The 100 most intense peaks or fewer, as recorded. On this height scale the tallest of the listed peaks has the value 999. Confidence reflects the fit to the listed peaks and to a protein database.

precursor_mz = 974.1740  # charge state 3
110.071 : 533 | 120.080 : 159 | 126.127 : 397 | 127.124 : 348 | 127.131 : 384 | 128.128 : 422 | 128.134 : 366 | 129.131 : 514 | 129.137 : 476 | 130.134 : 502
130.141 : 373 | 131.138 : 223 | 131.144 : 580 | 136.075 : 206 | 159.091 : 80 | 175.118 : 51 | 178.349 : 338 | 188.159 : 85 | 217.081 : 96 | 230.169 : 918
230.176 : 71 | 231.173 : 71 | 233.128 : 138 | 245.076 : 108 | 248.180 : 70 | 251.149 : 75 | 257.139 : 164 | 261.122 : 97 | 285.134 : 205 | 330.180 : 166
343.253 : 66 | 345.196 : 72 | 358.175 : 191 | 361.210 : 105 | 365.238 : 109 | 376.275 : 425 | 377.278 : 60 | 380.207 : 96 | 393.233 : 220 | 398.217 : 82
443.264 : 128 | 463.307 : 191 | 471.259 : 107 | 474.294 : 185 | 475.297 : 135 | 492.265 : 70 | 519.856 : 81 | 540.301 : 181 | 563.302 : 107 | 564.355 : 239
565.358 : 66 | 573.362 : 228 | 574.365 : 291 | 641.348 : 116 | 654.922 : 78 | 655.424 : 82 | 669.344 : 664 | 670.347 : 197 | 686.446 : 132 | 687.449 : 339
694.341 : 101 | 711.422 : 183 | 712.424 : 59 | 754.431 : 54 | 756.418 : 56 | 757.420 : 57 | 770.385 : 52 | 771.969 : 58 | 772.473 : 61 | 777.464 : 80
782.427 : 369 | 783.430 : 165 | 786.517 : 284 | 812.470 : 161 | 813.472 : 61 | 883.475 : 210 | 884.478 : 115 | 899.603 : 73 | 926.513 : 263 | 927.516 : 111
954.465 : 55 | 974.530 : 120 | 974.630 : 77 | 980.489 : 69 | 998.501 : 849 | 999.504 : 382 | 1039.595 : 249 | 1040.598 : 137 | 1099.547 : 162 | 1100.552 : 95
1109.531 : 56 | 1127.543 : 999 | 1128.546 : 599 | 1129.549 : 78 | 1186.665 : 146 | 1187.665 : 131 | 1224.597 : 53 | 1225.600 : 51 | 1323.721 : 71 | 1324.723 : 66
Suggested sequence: (tmt)-YFEITDEPPYIHFLNTFTSK(tmt) (0.99)
Mods: a TMT 6/10/11-plex tag on the N-terminus and a TMT 6/10/11-plex tag on K20 | Chemical formula: C134[13C]8H204N26[15N]2O38 | Error: -3.4 ppm | Explained intensity: 80% | Bond coverage: 17 of 19 | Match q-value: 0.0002 | Protein: Coronin-1B (Coro1b, Q9WUM3) | Protein's organism: Mus musculus | Order not fixed by the main ion series: P9-I11
Ions assigned:
* 110.071 = H immonium
* 120.080 = F immonium
* 126.127 = reporter ion
* 127.124 = reporter ion
* 127.131 = reporter ion
* 128.128 = reporter ion
* 128.134 = reporter ion
* 129.131 = reporter ion
* 129.137 = reporter ion
* 130.134 = reporter ion
* 130.141 = reporter ion
* 131.138 = reporter ion
* 131.144 = reporter ion
* 136.075 = Y immonium
* 217.081 = internal TD
* 230.169 = intact tag
* 231.173 = intact tag isotope
* 233.128 = internal PY-CO
* 245.076 = internal DE
* 251.149 = internal IH
* 257.139 = internal HF-CO
* 261.122 = internal PY
* 285.134 = internal HF
* 358.175 = internal PPY
* 365.238 = a1
* 376.275 = y1
* 377.278 = y1 isotope
* 393.233 = b1
* 398.217 = internal IHF
* 463.307 = y2
* 471.259 = internal PPYI
* 540.301 = b2
* 564.355 = y3
* 565.358 = y3 isotope
* 641.348 = a3
* 669.344 = b3
* 670.347 = b3 isotope
* 711.422 = y4
* 712.424 = y4 isotope
* 754.431 = a4
* 782.427 = b4
* 783.430 = b4 isotope
* 812.470 = y5
* 813.472 = y5 isotope
* 883.475 = b5
* 884.478 = b5 isotope
* 926.513 = y6
* 927.516 = y6 isotope
* 980.489 = b6-H2O
* 998.501 = b6
* 999.504 = b6 isotope
* 1039.595 = y7
* 1040.598 = y7 isotope
* 1099.547 = a7
* 1100.552 = a7 isotope
* 1109.531 = b7-H2O
* 1127.543 = b7
* 1128.546 = b7 isotope
* 1129.549 = b7 2nd isotope
* 1186.665 = y8
* 1187.665 = y8 isotope
* 1224.597 = b8
* 1225.600 = b8 isotope
* 1323.721 = y9
* 1324.723 = y9 isotope

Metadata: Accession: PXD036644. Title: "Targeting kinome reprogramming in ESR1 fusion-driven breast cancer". Species listed for the study: Homo sapiens and Mus musculus. Sample conditions: material: patient-derived xenograft tumor; clinical group: ER-positive breast cancer; fraction: 05. The protease used was trypsin. Instrument: LTQ Orbitrap; fragmentation: HCD.